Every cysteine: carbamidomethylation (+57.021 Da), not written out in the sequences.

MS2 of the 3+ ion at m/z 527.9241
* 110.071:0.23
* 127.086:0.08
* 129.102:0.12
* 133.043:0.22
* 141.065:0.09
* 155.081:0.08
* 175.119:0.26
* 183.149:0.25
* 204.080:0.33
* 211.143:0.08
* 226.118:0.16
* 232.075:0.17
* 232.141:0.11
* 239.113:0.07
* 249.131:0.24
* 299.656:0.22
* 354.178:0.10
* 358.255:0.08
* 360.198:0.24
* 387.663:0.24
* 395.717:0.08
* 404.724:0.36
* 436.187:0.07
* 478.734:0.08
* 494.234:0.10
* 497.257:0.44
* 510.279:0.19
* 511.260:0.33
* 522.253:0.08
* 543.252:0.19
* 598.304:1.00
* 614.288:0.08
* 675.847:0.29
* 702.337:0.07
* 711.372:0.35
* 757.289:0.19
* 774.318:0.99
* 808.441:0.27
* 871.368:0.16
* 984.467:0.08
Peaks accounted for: 175.119 y1 | 232.141 y2 | 360.198 y3 | 497.257 y4 | 249.131 y4²⁺ | 598.304 y5 | 299.656 y5²⁺ | 808.441 y7 | 404.724 y7²⁺ | 675.847 y12²⁺ | 711.372 y13²⁺ | 232.075 b2 | 774.318 b7 | 387.663 b7²⁺ | 871.368 b8 | 436.187 b8²⁺ | 543.252 b10²⁺ | 395.717 y7-H2O²⁺ | 757.289 b7-NH3 | 133.043 a1 | 204.080 a2 | 183.149 internal PI-CO | 211.143 internal PI | 239.113 internal TH | 110.071 imm. H
Assignment: CAVDRGDPITHQGR
Confidence: 0.99
Modified residues: only the fixed ones
Molecular formula: C63H104N24O22S
Calculated monoisotopic mass: 1580.7478 Da
Precursor mass error: +1.7 ppm
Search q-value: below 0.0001
Order not shown by the fragments: V3-D7

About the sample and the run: Proteolytic enzyme: trypsin. Spectra from Orbitrap Exploris 480.